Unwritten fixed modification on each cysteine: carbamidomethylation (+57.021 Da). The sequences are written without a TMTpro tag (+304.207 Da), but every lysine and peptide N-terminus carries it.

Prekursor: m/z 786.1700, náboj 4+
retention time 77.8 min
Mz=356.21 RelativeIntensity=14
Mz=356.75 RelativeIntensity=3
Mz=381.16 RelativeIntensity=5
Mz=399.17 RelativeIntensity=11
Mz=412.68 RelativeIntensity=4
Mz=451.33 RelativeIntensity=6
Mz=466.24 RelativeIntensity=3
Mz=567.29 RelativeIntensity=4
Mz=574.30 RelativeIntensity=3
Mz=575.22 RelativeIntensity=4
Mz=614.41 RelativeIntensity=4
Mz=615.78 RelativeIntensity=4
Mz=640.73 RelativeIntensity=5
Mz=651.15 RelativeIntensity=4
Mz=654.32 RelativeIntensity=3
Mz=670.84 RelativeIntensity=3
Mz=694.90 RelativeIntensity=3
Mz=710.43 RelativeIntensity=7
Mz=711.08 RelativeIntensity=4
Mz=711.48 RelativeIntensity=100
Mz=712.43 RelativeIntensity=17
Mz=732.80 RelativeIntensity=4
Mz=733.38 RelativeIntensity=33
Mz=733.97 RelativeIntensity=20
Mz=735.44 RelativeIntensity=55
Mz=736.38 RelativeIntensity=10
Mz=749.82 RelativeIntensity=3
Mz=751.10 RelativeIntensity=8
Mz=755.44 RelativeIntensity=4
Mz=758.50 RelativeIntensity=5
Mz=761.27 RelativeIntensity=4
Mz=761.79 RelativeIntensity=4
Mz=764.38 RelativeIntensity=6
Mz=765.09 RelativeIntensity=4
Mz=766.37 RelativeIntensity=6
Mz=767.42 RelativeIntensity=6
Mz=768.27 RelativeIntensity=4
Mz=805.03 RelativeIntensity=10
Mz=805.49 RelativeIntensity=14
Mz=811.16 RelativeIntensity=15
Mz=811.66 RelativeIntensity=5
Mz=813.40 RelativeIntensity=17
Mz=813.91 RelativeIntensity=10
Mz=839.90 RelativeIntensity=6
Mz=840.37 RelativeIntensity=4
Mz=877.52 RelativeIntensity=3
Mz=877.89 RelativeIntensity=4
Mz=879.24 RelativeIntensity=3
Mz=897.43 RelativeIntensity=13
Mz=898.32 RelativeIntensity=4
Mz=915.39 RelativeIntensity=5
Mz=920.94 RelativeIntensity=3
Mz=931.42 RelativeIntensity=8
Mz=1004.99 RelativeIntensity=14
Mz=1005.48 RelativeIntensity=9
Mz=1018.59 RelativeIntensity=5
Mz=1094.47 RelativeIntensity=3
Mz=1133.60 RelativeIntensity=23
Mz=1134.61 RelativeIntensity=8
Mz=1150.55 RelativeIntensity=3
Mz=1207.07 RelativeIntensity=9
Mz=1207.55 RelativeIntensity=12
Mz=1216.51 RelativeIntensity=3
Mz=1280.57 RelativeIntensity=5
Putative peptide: TETVPVSDPASQPQWTSTTLPYK [99%]
Modifications: only the fixed ones | Share of listed intensity explained: 49% | Bond coverage: 10 of 22 | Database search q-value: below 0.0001 | From protein: Putative secreted protein (KY5_2480, A0A291Q7H2) | Organism: Streptomyces formicae | Neutral mass: 3140.651 Da
Marked peaks: 356.21 is y3^2, 451.33 is y1, 614.41 is y2, 694.90 is b11^2, 711.48 is y3, 712.43 is y3 isotope, 735.44 is b4, 736.38 is b4 isotope, 813.40 is y11^2, 877.52 is y12^2, 920.94 is y13^2, 931.42 is b6, 1004.99 is y15^2, 1018.59 is b7, 1133.60 is b8, 1134.61 is b8 isotope, 1207.07 is b20-H2O^2

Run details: Species sampled: Streptomyces formicae. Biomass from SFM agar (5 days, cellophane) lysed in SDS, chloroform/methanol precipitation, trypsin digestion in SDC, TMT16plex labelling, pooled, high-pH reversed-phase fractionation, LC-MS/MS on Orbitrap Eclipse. Sample details: material: whole-cell biomass; medium: SFM agar; time: 5 days growth. Protein digestion was performed with trypsin. Measured on Orbitrap Eclipse (CID). Fragment m/z values are accurate only to about 0.5.